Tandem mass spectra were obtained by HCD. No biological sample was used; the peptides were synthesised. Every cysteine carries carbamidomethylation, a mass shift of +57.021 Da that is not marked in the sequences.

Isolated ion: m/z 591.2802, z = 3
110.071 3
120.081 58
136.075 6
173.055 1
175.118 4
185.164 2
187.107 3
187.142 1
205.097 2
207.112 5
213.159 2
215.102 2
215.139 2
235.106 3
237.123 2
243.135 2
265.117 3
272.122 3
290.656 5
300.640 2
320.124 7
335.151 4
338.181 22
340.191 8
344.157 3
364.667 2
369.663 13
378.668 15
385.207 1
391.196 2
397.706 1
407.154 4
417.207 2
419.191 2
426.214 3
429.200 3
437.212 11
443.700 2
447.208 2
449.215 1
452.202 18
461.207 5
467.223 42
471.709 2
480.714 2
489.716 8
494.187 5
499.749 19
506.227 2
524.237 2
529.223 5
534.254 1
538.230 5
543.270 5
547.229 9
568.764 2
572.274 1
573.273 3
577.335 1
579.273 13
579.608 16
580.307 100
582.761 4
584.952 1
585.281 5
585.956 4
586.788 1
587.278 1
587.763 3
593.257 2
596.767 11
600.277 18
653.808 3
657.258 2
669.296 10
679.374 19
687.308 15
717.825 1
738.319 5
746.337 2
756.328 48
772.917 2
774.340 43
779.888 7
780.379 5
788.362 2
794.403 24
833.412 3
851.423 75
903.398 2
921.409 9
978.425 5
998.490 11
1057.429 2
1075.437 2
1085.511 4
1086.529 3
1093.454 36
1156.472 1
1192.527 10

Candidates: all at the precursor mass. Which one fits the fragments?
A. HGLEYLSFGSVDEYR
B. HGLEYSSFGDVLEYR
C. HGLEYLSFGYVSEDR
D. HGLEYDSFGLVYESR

(B)
How many b and y ions does each candidate match? 8 for A, 29 for B, 7 for C and 6 for D.

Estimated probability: 99%
Marked peaks:
ion	m/z
y1	175.118
y2	338.181
y3	467.223
y4	580.307
y4^2	290.656
y5	679.374
y5^2	340.191
y6	794.403
y6^2	397.706
y7	851.423
y7^2	426.214
y8	998.490
y8^2	499.749
y9^2	543.270
b4	437.212
b5	600.277
b5^2	300.640
b6	687.308
b6^2	344.157
b7	774.340
b8	921.409
b8^2	461.207
b9	978.425
b9^2	489.716
b10	1093.454
b10^2	547.229
b11	1192.527
b11^2	596.767
b13^2	717.825
y3-18	449.215
y7-18	833.412
y7-18^2	417.207
y9-18^2	534.254
b6-18	669.296
b6-18^2	335.151
b7-18	756.328
b7-18^2	378.668
b8-18	903.398
b8-18^2	452.202
b9-18^2	480.714
b10-18	1075.437
b10-18^2	538.230
b11-18^2	587.763
prec-18^3	585.281
int. GD	173.055
int. VL-28	185.164
int. DV-28	187.107
int. FG	205.097
int. SF-28	207.112
int. VL	213.159
int. DV	215.102
int. LE-28	215.139
int. SF	235.106
int. LE	243.135
int. GDV	272.122
int. FGD	320.124
int. GDVL	385.207
int. SFGD	407.154
int. FGDV	419.191
H immonium	110.071
F immonium	120.081
Y immonium	136.075